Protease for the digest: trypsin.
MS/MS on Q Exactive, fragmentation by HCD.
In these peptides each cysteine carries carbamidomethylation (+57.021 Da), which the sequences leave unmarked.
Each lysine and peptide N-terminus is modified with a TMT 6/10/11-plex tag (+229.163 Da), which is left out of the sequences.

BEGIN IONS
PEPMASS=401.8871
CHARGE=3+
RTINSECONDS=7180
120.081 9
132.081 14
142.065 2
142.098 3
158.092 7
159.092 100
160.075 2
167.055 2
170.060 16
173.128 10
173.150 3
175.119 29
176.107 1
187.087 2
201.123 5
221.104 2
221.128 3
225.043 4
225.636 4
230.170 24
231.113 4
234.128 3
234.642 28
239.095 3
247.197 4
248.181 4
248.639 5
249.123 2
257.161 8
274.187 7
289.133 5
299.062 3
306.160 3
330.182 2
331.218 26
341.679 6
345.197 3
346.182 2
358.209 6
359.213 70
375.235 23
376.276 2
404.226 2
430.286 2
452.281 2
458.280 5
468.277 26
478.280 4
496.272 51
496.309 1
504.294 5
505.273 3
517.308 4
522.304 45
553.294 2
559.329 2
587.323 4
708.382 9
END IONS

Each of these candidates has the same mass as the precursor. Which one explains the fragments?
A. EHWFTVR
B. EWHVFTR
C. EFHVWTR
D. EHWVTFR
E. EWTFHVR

Answer: A (EHWFTVR). Matched ions (b and y): 9 for A, 5 for B, 2 for C, 7 for D and 4 for E.

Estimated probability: 99%
Interpreted peaks:
| m/z | ion |
|---|---|
| 175.119 | y1 +R |
| 274.187 | y2 +V |
| 375.235 | y3 +T |
| 522.304 | y4 +F |
| 708.382 | y5 +W |
| 359.213 | b1 +E |
| 496.272 | b2 +H |
| 248.639 | b2 2+ |
| 341.679 | b3 2+ +W |
| 158.092 | y1-NH3 |
| 257.161 | y2-NH3 |
| 358.209 | y3-NH3 |
| 504.294 | y4-H2O |
| 505.273 | y4-NH3 |
| 346.182 | y5-NH3 2+ |
| 331.218 | a1 |
| 468.277 | a2 |
| 173.128 | internal TV-CO |
| 201.123 | internal TV |
| 221.128 | internal FT-CO |
| 231.113 | internal FT-H2O |
| 249.123 | internal FT |
| 120.081 | imm. F |
| 159.092 | imm. W |
| 230.170 | tag ion |